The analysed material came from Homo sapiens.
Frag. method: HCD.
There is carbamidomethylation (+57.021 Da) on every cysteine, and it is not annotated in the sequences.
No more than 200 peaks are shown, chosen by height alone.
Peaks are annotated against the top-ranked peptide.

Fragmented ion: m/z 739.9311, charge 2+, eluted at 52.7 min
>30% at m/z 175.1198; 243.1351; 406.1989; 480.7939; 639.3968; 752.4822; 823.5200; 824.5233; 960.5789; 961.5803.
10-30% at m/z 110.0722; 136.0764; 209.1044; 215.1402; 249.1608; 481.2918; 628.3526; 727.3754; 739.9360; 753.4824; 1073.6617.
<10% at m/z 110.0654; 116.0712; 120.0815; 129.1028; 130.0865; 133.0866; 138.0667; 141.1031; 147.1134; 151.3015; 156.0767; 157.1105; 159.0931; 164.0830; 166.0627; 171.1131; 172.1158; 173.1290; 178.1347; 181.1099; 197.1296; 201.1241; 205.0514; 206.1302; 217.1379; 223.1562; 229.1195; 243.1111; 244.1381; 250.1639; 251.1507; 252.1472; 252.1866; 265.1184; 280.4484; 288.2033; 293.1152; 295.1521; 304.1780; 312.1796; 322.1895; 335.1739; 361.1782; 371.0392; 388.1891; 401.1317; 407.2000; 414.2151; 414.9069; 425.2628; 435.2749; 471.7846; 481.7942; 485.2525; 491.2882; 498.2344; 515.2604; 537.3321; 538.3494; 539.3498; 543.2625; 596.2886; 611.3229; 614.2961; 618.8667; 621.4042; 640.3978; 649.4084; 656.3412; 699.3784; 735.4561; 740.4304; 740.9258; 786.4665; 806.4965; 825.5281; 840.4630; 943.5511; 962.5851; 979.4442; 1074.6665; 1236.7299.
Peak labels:
immonium H 110.0722
immonium Y 136.0764
y1-H2O+ 157.1105
y1+ 175.1198
int. HA-CO 181.1099
int. HA 209.1044
a2+ 215.1402
int. IH-CO 223.1562
b2+ 243.1351
b2+ isotope 244.1381
int. IH 251.1507
int. EY-CO 265.1184
int. EY 293.1152
y2-NH3+ 295.1521
y2+ 312.1796
int. IHA 322.1895
b3-H2O+ 388.1891
b3+ 406.1989
b3+ isotope 407.2000
int. YIH 414.2151
y3+ 425.2628
int. IHAL 435.2749
y8-H2O++ 471.7846
y8++ 480.7939
y8++ isotope 481.2918
y8++ 2nd isotope 481.7942
int. YIHA 485.2525
y9++ 537.3321
y4+ 538.3494
y4+ isotope 539.3498
int. EYIH 543.2625
y10++ 618.8667
a5+ 628.3526
y5+ 639.3968
y5+ isotope 640.3978
b5+ 656.3412
b6+ 727.3754
y6-NH3+ 735.4561
p++ 739.9360
y6+ 752.4822
y6+ isotope 753.4824
y7-NH3+ 806.4965
y7+ 823.5200
y7+ isotope 824.5233
y7+ 2nd isotope 825.5281
b7+ 840.4630
y8-NH3+ 943.5511
y8+ 960.5789
y8+ isotope 961.5803
y8+ 2nd isotope 962.5851
y9+ 1073.6617
y9+ isotope 1074.6665
y10+ 1236.7299
Leading candidate: LEYIHALTLLHR (confident)
Modified residues: none; Molecular formula: C69H111N19O17; Monoisotopic mass: 1477.8405 Da; Matched intensity: 86%; Source protein: Exocyst complex component 4 (EXOC4, Q96A65); Protein's organism: Homo sapiens; Order not shown by the fragments: L1-E2